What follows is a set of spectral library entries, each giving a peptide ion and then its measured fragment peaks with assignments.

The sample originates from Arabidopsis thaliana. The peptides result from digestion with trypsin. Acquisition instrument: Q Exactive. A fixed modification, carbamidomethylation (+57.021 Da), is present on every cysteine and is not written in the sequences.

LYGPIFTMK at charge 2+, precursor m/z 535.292
84.0451	4	?
84.0815	23	Imm-K-17
86.0972	100	Imm-L/I
87.0556	1	?
91.0589	2	?
102.0552	2	?
104.0534	3	Imm-M
110.0719	4	?
120.0810	22	Imm-F
127.0867	3	int(GP-28)
129.1024	16	y1-18
130.0863	6	y1-17
136.0759	62	Imm-Y
147.1128	11	y1
149.0442	1	?
155.0814	5	int(GP)
157.0970	1	?
167.0558	8	?
173.1283	3	?
175.1190	9	?
183.1494	7	int(PI-28)
199.1806	2	?
211.1435	1	int(PI)
225.0428	6	?
239.0952	10	?
241.0910	3	?
249.1599	21	a2
254.1490	2	?
268.1648	3	int(GPI)
277.1546	2	b2
278.1533	4	y2
299.0621	16	?
300.0607	1	?
322.1863	1	?
379.2011	5	y3
526.2703	6	y4
681.3636	2	?
682.3620	5	?
793.4301	8	y7
795.4420	6	?
Chance of being right: 0.99

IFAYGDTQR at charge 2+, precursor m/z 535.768
84.0452	9	Imm-Q-17
84.0816	23	?
86.0972	100	Imm-L/I
87.0560	3	?
101.0717	2	Imm-Q
102.0553	5	?
110.0717	8	?
112.0876	5	Imm-R-17
120.0813	46	Imm-F
129.1025	25	?
130.0865	5	?
136.0761	15	Imm-Y
143.1181	2	?
147.1126	6	?
158.0927	3	y1-17
167.0554	5	?
170.1180	5	?
175.1195	20	y1
185.1651	10	?
186.1237	1	?
187.1081	4	?
199.1807	7	?
207.1124	1	?
213.1605	2	?
225.0442	2	?
226.1182	5	?
233.1650	19	a2
239.0956	5	?
261.1602	10	b2
299.0616	9	?
401.2159	2	?
404.2256	8	y3
433.2182	5	?
576.2726	6	y5
739.3401	8	y6
774.4100	2	?
810.3734	16	y7
877.3604	3	?
957.4367	3	y8
Chance of being right: 0.99